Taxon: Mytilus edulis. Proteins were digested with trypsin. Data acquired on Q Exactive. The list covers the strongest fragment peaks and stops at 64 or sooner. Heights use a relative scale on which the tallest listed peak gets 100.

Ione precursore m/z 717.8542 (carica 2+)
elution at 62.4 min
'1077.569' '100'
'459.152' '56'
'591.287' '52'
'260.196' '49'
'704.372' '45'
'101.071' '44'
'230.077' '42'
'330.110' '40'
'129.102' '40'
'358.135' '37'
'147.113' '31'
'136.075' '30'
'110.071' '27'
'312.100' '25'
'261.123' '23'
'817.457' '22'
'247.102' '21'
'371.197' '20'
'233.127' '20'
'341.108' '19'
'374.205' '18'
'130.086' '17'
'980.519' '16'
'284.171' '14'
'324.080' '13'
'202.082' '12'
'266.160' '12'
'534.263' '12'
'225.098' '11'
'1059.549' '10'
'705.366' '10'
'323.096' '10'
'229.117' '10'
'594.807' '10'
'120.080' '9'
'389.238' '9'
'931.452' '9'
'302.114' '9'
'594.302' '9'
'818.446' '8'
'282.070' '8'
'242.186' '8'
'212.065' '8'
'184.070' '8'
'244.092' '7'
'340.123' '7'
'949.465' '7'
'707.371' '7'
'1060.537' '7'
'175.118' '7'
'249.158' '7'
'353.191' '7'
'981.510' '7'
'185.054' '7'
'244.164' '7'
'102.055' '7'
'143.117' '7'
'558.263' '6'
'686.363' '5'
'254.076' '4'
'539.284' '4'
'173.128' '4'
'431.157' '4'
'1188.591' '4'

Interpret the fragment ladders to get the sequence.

The precursor m/z of 717.8542 at charge 2+ translates to a neutral mass of 1433.694 Da.

y ions, from the C-terminus, starting at water plus a proton (19.018):
y1 147.113: +128.095 = K
y2 284.171: +137.058 = H
y4 534.263: +250.092 = a gap consistent with S + Y
y5 591.287: +57.024 = G
y6 704.372: +113.085 = L/I
y7 817.457: +113.085 = L/I
y8 980.519: +163.062 = Y
y9 1077.569: +97.050 = P
Final y -> MH+: 357.13 = a stretch of undetermined residues

b series | from N-terminus | start H+ (1.007):
b2 230.077: +229.070 = a gap consistent with D + N
b3 358.135: +128.058 = Q

These singly charged ions give only part of the sequence: <229.070>QPYLLG<250.092>HK. L stands for leucine or isoleucine, which have the same mass.

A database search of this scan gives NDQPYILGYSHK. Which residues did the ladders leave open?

- ND: calculated 229.070, observed 229.070
- YS: calculated 250.095, observed 250.092
Calculated mass 1433.694 Da; observed 1433.694 Da.

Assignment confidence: near certain
Ion assignments: 101.071 Imm-Q, 110.071 Imm-H, 129.102 y1-H2O, 130.086 y1-NH3, 136.075 Imm-Y, 147.113 y1, 202.082 a2, 212.065 b2-H2O, 225.098 int. SH, 230.077 b2, 233.127 int. PY-CO, 244.092 int. DQ, 261.123 int. PY, 266.160 y2-H2O, 284.171 y2, 340.123 b3-H2O, 341.108 b3-NH3, 353.191 y3-H2O, 358.135 b3, 374.205 int. PYI, 534.263 y4, 539.284 y9++, 591.287 y5, 594.807 y10-NH3++, 686.363 y6-H2O, 704.372 y6, 707.371 int. PYILGY, 817.457 y7, 980.519 y8, 1060.537 y9-NH3, 1077.569 y9, 1188.591 y10-NH3